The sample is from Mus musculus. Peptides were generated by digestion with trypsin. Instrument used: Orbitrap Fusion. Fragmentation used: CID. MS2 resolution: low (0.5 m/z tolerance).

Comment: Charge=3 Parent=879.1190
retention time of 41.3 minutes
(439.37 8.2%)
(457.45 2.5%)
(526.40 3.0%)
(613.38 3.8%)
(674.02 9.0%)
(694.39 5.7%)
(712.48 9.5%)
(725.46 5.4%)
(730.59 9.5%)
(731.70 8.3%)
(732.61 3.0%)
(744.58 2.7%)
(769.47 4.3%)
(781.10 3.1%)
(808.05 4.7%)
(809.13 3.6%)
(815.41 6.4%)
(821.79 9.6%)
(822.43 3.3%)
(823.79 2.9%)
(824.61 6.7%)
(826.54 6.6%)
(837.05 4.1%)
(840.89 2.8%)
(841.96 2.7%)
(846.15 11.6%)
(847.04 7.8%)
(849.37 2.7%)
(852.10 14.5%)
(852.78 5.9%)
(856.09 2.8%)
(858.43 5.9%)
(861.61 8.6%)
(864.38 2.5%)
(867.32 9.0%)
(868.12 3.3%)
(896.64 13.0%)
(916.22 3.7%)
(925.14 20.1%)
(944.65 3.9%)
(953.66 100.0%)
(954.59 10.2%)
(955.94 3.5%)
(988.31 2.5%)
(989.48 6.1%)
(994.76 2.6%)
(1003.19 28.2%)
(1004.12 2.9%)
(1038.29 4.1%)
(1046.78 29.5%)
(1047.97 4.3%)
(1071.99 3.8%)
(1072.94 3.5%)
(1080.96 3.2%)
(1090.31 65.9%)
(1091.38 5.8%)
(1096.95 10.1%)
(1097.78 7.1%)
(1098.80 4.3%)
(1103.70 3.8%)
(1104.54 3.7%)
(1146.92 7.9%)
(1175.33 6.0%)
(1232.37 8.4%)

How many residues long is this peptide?
A total of 26 residues.

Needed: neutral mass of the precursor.
2634.335 Da, where the mass equals 3 times (m/z − 1.00728).

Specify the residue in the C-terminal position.
R, that is, arginine.

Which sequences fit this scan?
1. ATGGGLSSVGGGSSTIK(+229.16)YTTTSSSSR [99%]

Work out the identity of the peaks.
ion	m/z
y7+	725.46
y9+	989.48
y10++	674.02
y16++	925.14
y17++	953.66
y18++	1003.19
y19++	1046.78
y20++	1090.31
y22++	1175.33
y24++	1232.37
y24+++	821.79
b6-H2O+	439.37
b8-H2O+	613.38
b9-H2O+	712.48
b10-H2O+	769.47
y11++ or b9+	730.59
y15++ or b18-H2O++	896.64

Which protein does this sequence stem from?
Keratin, type II cytoskeletal 6B (KRT6B, P04259, Homo sapiens), residues 534 to 559.

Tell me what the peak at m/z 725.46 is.
The ion y7+ accounts for m/z 725.46: the last 7 residues (TTSSSSR), charge 1+.

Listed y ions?
y7, y9, y10, y16, y17, y18, y19, y20, y22 and y24.